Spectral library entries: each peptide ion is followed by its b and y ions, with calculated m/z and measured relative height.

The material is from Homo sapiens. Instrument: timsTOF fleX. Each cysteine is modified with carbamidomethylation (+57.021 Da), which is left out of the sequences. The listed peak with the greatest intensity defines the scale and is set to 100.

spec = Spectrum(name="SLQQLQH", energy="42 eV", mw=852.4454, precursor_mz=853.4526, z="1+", data=[(329.182, 81, "b3+"), (397.219, 31, "y3+"), (457.241, 55, "b4+"), (525.278, 100, "y4+"), (570.325, 28, "b5+"), (698.383, 42, "b6+")])

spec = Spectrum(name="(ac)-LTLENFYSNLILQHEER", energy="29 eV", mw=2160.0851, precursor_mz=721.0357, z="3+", data=[(462.749, 85, "y7++"), (519.291, 100, "y8++"), (811.406, 66, "y6+"), (924.490, 58, "y7+"), (1010.483, 25, "b8+"), (1037.574, 29, "y8+")])

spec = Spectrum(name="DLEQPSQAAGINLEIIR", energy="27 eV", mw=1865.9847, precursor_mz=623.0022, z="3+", data=[(358.161, 61, "b3+"), (401.287, 46, "y3+"), (486.219, 31, "b4+"), (530.330, 49, "y4+"), (643.414, 59, "y5+"), (691.394, 57, "y13++"), (755.423, 100, "y14++"), (757.457, 27, "y6+"), (798.363, 37, "b7+"), (927.562, 75, "y8+"), (997.458, 82, "b10+"), (998.599, 62, "y9+")])

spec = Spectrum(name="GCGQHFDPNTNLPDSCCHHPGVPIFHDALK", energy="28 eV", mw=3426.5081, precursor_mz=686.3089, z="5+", data=[(331.234, 47, "y3+"), (470.766, 100, "y8++"), (557.722, 40, "b10++"), (614.744, 74, "b11++"), (671.286, 34, "b12++"), (687.267, 44, "b6+"), (730.388, 30, "y6+"), (802.294, 62, "b7+"), (814.412, 40, "y14++"), (937.943, 54, "y16++"), (940.525, 50, "y8+"), (995.457, 50, "y17++"), (1013.389, 17, "b9+"), (1043.983, 92, "y18++"), (1114.437, 77, "b10+"), (1193.668, 13, "y11+"), (1228.480, 7, "b11+"), (1341.564, 45, "b12+")])

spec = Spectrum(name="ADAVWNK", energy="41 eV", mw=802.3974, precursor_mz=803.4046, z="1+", data=[(261.156, 90, "y2+"), (357.177, 75, "b4+"), (447.235, 100, "y3+"), (543.256, 61, "b5+"), (546.303, 74, "y4+"), (617.341, 88, "y5+"), (657.299, 59, "b6+")])

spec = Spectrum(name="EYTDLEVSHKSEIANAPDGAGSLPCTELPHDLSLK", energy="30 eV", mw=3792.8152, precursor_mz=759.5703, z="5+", data=[(347.229, 33, "y3+"), (394.161, 34, "b3+"), (509.188, 48, "b4+"), (575.340, 15, "y5+"), (622.272, 19, "b5+"), (656.832, 13, "y11++"), (705.358, 100, "y12++"), (712.399, 28, "y6+"), (761.900, 45, "y13++"), (801.886, 43, "b14++"), (805.416, 39, "y14++"), (809.452, 56, "y7+"), (833.927, 86, "y15++"), (850.383, 28, "b7+"), (858.907, 74, "b15++"), (869.446, 36, "y16++"), (894.426, 28, "b16++"), (897.956, 39, "y17++"), (922.536, 31, "y8+"), (955.470, 34, "y18++"), (1000.466, 29, "b18++"), (1003.996, 31, "y19++"), (1028.977, 48, "b19++"), (1051.578, 11, "y9+"), (1064.495, 44, "b20++"), (1074.474, 33, "b9+"), (1093.006, 34, "b21++"), (1136.522, 29, "b22++"), (1152.626, 44, "y10+"), (1193.064, 35, "b23++"), (1409.709, 10, "y12+")])

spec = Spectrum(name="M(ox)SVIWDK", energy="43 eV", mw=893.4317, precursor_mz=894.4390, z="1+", data=[(262.140, 67, "y2+"), (334.143, 61, "b3+"), (447.227, 71, "b4+"), (448.219, 97, "y3+"), (561.303, 20, "y4+"), (633.307, 100, "b5+"), (660.372, 21, "y5+"), (748.333, 56, "b6+")])

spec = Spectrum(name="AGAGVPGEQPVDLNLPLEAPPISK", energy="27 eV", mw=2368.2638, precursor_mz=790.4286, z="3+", data=[(257.124, 15, "b4+"), (356.193, 85, "b5+"), (444.282, 8, "y4+"), (453.246, 13, "b6+"), (476.279, 100, "y9++"), (510.267, 17, "b7+"), (532.821, 39, "y10++"), (541.334, 22, "y5+"), (589.843, 30, "y11++"), (612.372, 33, "y6+"), (639.310, 11, "b8+"), (703.898, 32, "y13++"), (741.414, 59, "y7+"), (767.368, 17, "b9+"), (854.498, 8, "y8+"), (951.551, 39, "y9+"), (959.020, 27, "y18++"), (963.489, 7, "b11+"), (1007.546, 22, "y19++"), (1064.635, 16, "y10+"), (1078.516, 10, "b12+"), (1178.678, 15, "y11+"), (1191.600, 9, "b13+"), (1305.643, 26, "b14+"), (1406.789, 18, "y13+"), (1418.727, 3, "b15+")])

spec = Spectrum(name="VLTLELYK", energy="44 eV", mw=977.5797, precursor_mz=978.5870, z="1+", data=[(423.260, 55, "y3+"), (552.303, 58, "y4+"), (665.387, 100, "y5+"), (669.418, 52, "b6+"), (766.435, 95, "y6+"), (832.482, 33, "b7+"), (879.519, 7, "y7+")])